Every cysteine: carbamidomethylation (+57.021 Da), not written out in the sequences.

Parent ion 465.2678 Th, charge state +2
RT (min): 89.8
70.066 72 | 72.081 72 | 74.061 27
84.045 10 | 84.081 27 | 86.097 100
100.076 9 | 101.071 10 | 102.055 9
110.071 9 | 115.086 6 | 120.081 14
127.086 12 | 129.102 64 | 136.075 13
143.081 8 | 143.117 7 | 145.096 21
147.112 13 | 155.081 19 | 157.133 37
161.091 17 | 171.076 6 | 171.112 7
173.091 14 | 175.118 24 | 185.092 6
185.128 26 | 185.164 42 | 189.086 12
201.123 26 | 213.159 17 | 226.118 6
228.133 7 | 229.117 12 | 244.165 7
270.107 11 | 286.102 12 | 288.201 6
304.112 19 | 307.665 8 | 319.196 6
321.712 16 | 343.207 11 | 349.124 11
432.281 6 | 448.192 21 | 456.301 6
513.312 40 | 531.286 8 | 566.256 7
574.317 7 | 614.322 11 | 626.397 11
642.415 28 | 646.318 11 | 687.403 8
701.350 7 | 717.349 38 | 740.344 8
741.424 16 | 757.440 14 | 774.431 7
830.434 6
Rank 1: ATDPILTAK (prob. 98%)
Formula: C41H72N10O14 | Theoretical neutral mass: 928.5229 Da | Precursor mass error: -2.0 ppm | Backbone bonds with an ion: 5 of 8 | Measured neutral mass: 928.521 Da
Fragment ions:
147.11  y1
319.20  y3
432.28  y4
642.42  y6
321.71  y6^2
757.44  y7
173.09  b2
129.10  y1-18
201.12  y2-17
155.08  b2-18
270.11  b3-18
145.10  a2
70.07  imm P
74.06  imm T
84.08  imm K-17
86.10  imm L/I

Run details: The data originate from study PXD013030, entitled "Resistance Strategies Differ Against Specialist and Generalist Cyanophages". Sample conditions: organism: Synechococcus; treatment: cyanophage infection. The protease used was trypsin. Data were collected with HCD fragmentation on Q Exactive.